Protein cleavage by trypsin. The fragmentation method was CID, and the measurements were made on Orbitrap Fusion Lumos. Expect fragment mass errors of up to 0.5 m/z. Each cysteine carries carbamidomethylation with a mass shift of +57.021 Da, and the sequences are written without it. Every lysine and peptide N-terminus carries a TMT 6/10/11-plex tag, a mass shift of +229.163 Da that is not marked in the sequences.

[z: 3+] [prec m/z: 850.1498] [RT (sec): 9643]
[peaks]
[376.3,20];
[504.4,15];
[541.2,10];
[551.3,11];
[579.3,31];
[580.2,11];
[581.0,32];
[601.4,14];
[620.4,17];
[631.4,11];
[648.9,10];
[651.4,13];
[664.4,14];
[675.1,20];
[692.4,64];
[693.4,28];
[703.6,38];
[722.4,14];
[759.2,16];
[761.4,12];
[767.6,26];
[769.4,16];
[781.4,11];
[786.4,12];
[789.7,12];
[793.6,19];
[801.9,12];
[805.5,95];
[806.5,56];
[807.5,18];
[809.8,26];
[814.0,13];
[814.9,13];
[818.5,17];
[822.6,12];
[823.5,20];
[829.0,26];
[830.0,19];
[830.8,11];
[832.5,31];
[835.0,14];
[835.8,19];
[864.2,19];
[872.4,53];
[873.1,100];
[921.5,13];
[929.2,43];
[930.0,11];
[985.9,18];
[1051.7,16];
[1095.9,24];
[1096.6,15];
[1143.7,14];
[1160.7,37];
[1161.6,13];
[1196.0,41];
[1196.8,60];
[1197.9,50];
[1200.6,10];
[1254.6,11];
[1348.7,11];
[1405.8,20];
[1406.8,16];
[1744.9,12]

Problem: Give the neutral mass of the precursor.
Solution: Subtract 1.00728 from the m/z and multiply the result by 3: 2547.428 Da.

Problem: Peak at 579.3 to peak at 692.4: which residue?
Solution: Peak-to-peak difference 113.1; matches leucine or isoleucine (L/I), residue mass 113.1.

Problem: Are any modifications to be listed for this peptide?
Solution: No, there is none to report.

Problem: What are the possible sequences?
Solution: EGYIIPLQGPSLTTTESRK (0.99)

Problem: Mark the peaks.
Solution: 376.3 is y1, 551.3 is a3, 579.3 is b3, 580.2 is b3+i, 675.1 is y10(2+), 692.4 is b4, 693.4 is b4+i, 703.6 is y11(2+), 767.6 is y12(2+), 805.5 is b5, 806.5 is b5+i, 832.5 is y5-NH3, 872.4 is y14(2+), 929.2 is y15(2+), 985.9 is y16(2+), 1051.7 is y7, 1095.9 is y18(2+), 1143.7 is b8, 1200.6 is b9, 1348.7 is y10, 1405.8 is y11, 1406.8 is y11+i

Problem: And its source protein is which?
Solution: Lysosomal alpha-glucosidase (Gaa, P70699), residues 821 to 839.

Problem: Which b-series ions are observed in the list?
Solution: b3, b4, b5, b8 and b9.

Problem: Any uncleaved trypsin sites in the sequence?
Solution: missed=1; after R18.